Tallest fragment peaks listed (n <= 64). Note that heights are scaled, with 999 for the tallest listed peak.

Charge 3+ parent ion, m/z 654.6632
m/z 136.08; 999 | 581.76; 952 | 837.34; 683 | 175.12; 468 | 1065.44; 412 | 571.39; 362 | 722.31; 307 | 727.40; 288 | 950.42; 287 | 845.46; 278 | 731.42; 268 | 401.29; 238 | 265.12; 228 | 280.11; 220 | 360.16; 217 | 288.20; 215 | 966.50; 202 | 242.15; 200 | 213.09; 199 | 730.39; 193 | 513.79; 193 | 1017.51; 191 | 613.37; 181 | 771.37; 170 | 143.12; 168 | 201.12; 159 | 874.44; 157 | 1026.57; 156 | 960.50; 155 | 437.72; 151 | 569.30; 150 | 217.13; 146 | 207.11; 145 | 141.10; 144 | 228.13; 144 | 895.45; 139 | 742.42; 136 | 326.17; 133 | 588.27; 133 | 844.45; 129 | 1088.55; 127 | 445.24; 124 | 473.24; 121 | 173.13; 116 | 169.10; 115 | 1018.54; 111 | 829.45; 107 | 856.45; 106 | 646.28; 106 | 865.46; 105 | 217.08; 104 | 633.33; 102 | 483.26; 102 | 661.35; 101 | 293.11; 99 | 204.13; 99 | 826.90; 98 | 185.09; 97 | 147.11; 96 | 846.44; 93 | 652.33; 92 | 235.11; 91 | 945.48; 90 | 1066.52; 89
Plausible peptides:
* (+57.02)-KLLEEGM(+15.99)AGDNC(+57.02)GLLLR (possible)
* K(+57.02)LLEEGM(+15.99)AGDNC(+57.02)GLLLR (unlikely)
Positional isomers that this scan does not fully resolve.
Measured neutral mass: 1960.968 Da
Assignments, assuming the first:
  175.12 y1
  288.20 y2
  401.29 y3
  571.39 y5
  731.42 y6
  845.46 y7
  960.50 y8
  1017.51 y9
  1088.55 y10
  727.40 b6
  874.44 b7
  437.72 b7²⁺
  473.24 b8²⁺
  141.10 b2-H2O²⁺
  846.44 a7
  633.33 parent-CH4SO³⁺

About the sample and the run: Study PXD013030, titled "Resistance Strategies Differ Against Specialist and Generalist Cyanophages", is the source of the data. Recorded for this sample: organism: Synechococcus; treatment: cyanophage infection. The enzyme used for digestion was trypsin. Instrument: Q Exactive (fragmentation by HCD).